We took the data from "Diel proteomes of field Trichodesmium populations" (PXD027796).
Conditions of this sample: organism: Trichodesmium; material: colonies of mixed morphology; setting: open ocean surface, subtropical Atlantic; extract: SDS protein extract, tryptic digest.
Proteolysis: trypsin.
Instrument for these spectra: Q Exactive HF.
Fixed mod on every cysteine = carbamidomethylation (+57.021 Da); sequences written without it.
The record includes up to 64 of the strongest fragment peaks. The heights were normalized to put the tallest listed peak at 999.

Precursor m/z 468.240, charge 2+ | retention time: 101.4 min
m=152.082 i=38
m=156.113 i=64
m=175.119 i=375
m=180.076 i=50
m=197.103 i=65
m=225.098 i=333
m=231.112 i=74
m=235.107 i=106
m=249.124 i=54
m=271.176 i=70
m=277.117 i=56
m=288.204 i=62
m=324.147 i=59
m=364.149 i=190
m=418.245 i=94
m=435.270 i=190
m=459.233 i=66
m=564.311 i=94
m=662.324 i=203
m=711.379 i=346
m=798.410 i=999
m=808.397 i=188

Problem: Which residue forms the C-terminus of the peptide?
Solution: R (arginine).

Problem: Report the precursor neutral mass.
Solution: By the relation M = (m/z − 1.00728) × 2, M is 934.465 Da.

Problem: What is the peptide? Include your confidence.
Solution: HSFEFLR
ID confidence: 99%
Other contenders: none

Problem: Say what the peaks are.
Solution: y1 at 175.119, a2 at 197.103, b2 at 225.098, internal-SF at 235.107, internal-FE-CO at 249.124, y2-NH3 at 271.176, internal-FE at 277.117, y2 at 288.204, internal-SFE at 364.149, y3-NH3 at 418.245, y3 at 435.270, precursor-H2O^2+ at 459.233, y4 at 564.311, y5 at 711.379, y6 at 798.410

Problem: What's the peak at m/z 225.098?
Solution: Peak at m/z 225.098, assigned b2: the first 2 residues (HS), charge 1+.